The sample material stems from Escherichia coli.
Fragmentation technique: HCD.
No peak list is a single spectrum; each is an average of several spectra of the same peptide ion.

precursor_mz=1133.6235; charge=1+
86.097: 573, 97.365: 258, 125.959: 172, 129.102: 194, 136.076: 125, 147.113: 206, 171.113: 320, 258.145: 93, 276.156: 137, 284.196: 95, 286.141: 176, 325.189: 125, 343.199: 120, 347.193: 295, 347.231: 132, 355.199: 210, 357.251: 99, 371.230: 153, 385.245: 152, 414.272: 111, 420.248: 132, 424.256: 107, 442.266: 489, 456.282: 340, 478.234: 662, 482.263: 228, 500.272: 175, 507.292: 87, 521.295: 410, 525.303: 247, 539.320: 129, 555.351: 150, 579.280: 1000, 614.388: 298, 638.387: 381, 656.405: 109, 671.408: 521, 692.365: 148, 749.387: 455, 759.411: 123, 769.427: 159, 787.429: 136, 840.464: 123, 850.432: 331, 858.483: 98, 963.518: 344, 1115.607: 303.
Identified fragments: 147.11 y_1, 276.16 y_2, 347.19 y_3, 478.23 y_4, 579.28 y_5, 692.37 y_6, 749.39 y_7, 850.43 y_8, 963.52 y_9, 171.11 b_2, 284.20 b_3, 385.25 b_4, 442.27 b_5, 555.35 b_6, 858.48 b_9, 129.10 y_1-H2O, 258.15 y_2-H2O, 424.26 b_5-H2O, 638.39 b_7-H2O, 769.43 b_8-H2O, 840.46 b_9-H2O, 357.25 a_4, 414.27 a_5, 1115.61 parent-H2O, 343.20 int ALTG, 86.10 imm L/I
First choice: VALTGLTMAEK, 99%
Modifications: none
Monoisotopic mass: 1132.6162 Da
Intensity explained: 63%
Cleavages seen: 9 of 10
Protein match: ATP synthase subunit beta (atpD, P0ABB4)
Organism: Escherichia coli
Residues whose order the peaks leave open: V1-A2